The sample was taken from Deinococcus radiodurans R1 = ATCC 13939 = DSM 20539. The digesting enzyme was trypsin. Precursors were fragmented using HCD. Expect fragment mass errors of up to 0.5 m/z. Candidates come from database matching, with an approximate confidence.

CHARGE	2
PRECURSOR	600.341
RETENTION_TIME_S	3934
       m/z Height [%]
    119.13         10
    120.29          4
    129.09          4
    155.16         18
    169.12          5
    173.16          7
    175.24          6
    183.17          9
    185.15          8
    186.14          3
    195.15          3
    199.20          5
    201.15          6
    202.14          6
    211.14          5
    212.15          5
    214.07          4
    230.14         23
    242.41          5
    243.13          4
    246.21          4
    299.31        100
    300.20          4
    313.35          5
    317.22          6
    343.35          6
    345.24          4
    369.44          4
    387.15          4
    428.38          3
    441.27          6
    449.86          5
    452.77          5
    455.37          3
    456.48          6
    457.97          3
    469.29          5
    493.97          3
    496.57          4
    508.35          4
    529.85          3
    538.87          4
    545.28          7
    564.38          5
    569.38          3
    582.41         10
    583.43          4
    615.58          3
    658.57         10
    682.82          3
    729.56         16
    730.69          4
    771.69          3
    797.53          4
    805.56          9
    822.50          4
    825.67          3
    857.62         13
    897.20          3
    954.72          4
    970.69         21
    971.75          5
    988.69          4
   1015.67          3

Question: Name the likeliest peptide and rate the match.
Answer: TQLQAIVEAAR, probability 99%

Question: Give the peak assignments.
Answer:
299.31,y3-H2O
230.14,b2
970.69,y9
729.56,y7
857.62,y8
658.57,y6
175.24,y1
343.35,b3
317.22,y3
971.75,y9+i
246.21,y2
954.72,b9
730.69,y7+i
428.38,y4-H2O

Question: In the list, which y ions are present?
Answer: y1, y2, y3, y6, y7, y8 and y9.

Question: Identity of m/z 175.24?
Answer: Ion: y1. m/z: 175.24. Corresponds to the last residue (R), charge 1+.